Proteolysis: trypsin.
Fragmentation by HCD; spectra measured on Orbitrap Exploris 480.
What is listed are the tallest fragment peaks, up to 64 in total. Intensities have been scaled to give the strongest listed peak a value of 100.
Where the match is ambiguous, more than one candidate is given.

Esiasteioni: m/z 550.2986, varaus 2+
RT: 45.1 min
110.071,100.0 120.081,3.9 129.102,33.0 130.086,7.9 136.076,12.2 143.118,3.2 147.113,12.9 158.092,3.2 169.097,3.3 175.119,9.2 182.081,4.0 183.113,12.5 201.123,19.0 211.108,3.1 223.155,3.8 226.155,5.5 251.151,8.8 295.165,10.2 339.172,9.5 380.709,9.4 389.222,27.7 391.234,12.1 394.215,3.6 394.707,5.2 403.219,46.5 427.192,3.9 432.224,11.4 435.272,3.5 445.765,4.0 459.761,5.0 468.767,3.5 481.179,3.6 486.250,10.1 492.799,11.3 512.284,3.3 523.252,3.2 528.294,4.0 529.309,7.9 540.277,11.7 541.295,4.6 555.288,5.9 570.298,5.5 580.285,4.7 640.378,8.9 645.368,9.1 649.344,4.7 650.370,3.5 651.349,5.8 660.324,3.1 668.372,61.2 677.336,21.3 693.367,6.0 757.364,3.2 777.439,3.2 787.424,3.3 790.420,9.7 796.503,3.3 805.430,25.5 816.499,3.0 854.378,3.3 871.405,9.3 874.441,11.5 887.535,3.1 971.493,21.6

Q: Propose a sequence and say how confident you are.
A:
1) KPGGTNIHIY: 99%

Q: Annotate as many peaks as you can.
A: {"Imm-H": 110.071, "Imm-Y": 136.076, "y1": 182.081, "internal IH-28": 223.155, "b2": 226.155, "internal IH": 251.151, "y2": 295.165, "b8-18(2+)": 394.215, "b8-17(2+)": 394.707, "b8(2+)": 403.219, "internal PGGTN": 427.192, "y3": 432.224, "b9(2+)": 459.761, "y9(2+)": 486.250, "internal PGGTNI": 540.277, "precursor-18(2+)": 541.295, "b6": 555.288, "a7": 640.378, "b7-17": 651.349, "b7": 668.372, "a8": 777.439, "b8-18": 787.424, "b8": 805.430, "y8": 874.441, "y9": 971.493}

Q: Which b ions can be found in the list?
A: b2, b6, b7, b8 and b9.

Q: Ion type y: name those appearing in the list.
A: y1, y2, y3, y8 and y9.

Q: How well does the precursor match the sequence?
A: The error is +0.4 ppm, given a calculated m/z of 550.2984.